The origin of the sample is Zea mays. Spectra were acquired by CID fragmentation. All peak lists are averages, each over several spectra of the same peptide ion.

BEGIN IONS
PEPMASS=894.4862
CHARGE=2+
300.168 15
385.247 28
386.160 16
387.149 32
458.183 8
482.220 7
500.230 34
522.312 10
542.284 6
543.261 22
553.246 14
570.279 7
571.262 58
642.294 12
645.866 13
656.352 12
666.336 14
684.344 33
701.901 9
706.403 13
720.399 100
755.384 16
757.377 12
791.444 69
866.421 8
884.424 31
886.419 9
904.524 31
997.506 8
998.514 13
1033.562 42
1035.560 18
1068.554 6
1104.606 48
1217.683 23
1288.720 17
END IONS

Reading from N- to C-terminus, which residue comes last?
Residue: arginine (R).

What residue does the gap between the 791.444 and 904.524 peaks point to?
Spacing 113.080 -> leucine or isoleucine (L/I), residue mass 113.084.

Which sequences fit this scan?
AAQ[Deamidated]DIALAELAPTHPIR
ID confidence: secure, 99%
Competing matches: none found

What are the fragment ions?
y3 at 385.247, b4 at 387.149, b5-H2O at 482.220, b5 at 500.230, y4 at 522.312, b6-H2O at 553.246, b6 at 571.262, a7 at 656.352, b7-H2O at 666.336, b7 at 684.344, y6 at 720.399, b8 at 755.384, y7 at 791.444, b9-H2O at 866.421, b9 at 884.424, y8 at 904.524, b10 at 997.506, y9 at 1033.562, b11 at 1068.554, y10 at 1104.606, y11 at 1217.683, y12 at 1288.720

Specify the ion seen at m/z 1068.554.
The peak at m/z 1068.554 is assigned to b11, which represents the first 11 residues (AAQDIALAELA), charge 1+.